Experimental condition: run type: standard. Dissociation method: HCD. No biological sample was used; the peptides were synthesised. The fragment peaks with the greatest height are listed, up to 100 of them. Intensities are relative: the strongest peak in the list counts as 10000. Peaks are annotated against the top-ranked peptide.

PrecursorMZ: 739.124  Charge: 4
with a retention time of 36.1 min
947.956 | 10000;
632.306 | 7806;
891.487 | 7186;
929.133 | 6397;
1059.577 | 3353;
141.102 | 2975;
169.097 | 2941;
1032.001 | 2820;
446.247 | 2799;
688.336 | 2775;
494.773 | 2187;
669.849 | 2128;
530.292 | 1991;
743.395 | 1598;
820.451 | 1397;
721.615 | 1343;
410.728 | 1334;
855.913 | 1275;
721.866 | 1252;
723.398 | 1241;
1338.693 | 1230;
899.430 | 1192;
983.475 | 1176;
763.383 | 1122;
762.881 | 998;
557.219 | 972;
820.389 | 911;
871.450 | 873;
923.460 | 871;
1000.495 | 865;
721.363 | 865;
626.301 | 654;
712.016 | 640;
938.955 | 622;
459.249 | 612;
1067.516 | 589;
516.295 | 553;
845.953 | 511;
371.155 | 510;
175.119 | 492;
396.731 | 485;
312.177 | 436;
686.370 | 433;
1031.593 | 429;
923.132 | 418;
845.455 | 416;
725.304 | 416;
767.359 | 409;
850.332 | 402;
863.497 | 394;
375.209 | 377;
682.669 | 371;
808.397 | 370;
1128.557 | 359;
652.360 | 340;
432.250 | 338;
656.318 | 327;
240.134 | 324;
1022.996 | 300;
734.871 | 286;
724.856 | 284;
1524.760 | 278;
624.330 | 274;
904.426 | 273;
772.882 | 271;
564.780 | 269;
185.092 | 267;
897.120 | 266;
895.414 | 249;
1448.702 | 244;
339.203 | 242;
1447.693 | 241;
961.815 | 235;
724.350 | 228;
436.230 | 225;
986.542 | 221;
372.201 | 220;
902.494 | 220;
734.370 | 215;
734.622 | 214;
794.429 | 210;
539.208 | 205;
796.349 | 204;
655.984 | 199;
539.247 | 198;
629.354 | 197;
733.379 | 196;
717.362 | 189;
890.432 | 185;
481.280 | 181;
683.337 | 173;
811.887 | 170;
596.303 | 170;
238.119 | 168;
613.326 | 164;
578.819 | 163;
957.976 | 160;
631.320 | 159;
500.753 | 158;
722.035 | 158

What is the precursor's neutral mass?
That works out to 2952.467 Da: (m/z − 1.00728) × 4.

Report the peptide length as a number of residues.
29 residues long.

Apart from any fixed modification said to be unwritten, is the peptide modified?
Negative.

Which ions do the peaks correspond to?
175.12 (y1); 312.18 (y2); 459.25 (y3); 629.35 (y5); 686.37 (y6); 743.40 (y7); 372.20 (y7^2); 871.45 (y8); 436.23 (y8^2); 1000.50 (y9); 500.75 (y9^2); 1128.56 (y10); 564.78 (y10^2); 1338.69 (y12); 669.85 (y12^2); 734.37 (y13^2); 1524.76 (y14); 762.88 (y14^2); 820.39 (y15^2); 855.91 (y16^2); 899.43 (y17^2); 947.96 (y18^2); 632.31 (y18^3); 983.48 (y19^2); 655.98 (y19^3); 1032.00 (y20^2); 688.34 (y20^3); 1067.52 (y21^2); 712.02 (y21^3); 929.13 (y27^3); 721.36 (y28^4); 169.10 (b2); 624.33 (b6); 820.45 (b8); 410.73 (b8^2); 891.49 (b9); 446.25 (b9^2); 494.77 (b10^2); 1059.58 (b11); 530.29 (b11^2); 578.82 (b12^2); 808.40 (b17^2); 811.89 (y15-NH3^2); 890.43 (y17-H2O^2); 938.96 (y18-H2O^2); 1023.00 (y20-H2O^2); 613.33 (b13-H2O^2); 141.10 (a2); 863.50 (a9); 734.62 (parent-H2O^4); 734.87 (parent-NH3^4); 185.09 (internal-PS); 240.13 (internal-APA); 339.20 (internal-PLQ); 371.16 (internal-PSAD); 539.25 (internal-PAPSAD); 557.22 (internal-PSADGE); 596.30 (internal-PLQEQ); 652.36 (internal-PARMPV); 656.32 (y19^3 13C); 721.62 (y28^4 13C); 721.87 (y28^4 13C2); 763.38 (y14^2 13C)

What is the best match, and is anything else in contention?
1. APPARMPVAPAPSADGEPLQEQGGGLFHR (confidence 0.99)